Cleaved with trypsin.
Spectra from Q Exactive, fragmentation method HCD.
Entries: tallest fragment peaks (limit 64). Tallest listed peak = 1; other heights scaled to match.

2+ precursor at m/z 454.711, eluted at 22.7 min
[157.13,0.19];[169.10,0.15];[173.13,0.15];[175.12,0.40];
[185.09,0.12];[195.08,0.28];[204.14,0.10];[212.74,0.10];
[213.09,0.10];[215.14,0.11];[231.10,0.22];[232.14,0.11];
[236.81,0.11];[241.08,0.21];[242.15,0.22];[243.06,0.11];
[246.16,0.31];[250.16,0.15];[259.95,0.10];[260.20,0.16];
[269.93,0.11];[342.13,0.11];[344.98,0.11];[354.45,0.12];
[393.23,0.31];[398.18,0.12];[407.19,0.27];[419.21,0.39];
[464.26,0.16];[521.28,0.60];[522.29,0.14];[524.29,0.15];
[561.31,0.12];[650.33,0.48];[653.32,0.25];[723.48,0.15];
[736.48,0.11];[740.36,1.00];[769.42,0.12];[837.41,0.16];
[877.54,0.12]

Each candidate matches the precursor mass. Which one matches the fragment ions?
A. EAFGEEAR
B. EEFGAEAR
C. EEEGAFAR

It is C, EEEGAFAR. How many b and y ions match? 2 for A, 3 for B and 6 for C.

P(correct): 0.99
Peak assignments:
- y1+, 175.12
- a2+, 231.10
- b2-H2O+, 241.08
- y2+, 246.16
- y3+, 393.23
- y4+, 464.26
- y5+, 521.28
- y6+, 650.33